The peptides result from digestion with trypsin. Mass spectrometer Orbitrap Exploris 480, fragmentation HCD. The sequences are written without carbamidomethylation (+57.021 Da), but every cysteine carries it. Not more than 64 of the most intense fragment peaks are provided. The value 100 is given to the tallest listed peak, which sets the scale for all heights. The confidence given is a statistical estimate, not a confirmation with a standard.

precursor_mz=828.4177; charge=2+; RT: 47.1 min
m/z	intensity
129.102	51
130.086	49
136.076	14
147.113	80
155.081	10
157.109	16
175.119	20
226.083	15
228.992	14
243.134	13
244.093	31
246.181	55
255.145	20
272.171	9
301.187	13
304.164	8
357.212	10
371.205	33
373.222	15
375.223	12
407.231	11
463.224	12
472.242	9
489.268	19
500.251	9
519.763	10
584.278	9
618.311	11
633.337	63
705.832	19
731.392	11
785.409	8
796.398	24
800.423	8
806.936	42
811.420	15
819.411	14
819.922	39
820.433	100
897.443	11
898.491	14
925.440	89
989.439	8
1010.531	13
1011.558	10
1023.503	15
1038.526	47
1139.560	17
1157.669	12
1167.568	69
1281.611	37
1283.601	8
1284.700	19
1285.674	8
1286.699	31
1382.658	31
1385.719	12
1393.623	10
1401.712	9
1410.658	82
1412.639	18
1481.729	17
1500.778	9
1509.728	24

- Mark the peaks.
  147.113 y1 +K, 246.181 y2 +V, 375.223 y3 +E, 489.268 y4 +N, 618.311 y5 +E, 731.392 y6 +L, 1023.503 y8 +YE, 633.337 b5, 796.398 b6 +Y, 925.440 b7 +E, 463.224 b7^2, 1038.526 b8 +L, 519.763 b8^2, 1167.568 b9 +E, 1281.611 b10 +N, 1410.658 b11 +E, 705.832 b11^2, 1509.728 b12 +V, 129.102 y1-H2O, 130.086 y1-NH3, 357.212 y3-H2O, 472.242 y4-NH3, 1481.729 y12-H2O, 1393.623 b11-NH3, 897.443 a7, 1010.531 a8, 1382.658 a11, 819.411 precursor-H2O^2, 226.083 internal EN-H2O, 243.134 internal EL, 244.093 internal EN, 136.076 immonium Y

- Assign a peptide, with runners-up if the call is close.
  RFTIDYELENEVK
Certainty: 99%
Close rivals: n/a

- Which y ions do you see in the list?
  y1, y2, y3, y4, y5, y6 and y8.

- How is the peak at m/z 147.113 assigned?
  The peak at m/z 147.113 is the ion y1, which here means the last residue (K), charge 1+.

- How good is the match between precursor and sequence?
  Computed m/z 828.4174, giving +0.4 ppm error.

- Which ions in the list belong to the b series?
  b5, b6, b7, b8, b9, b10, b11 and b12.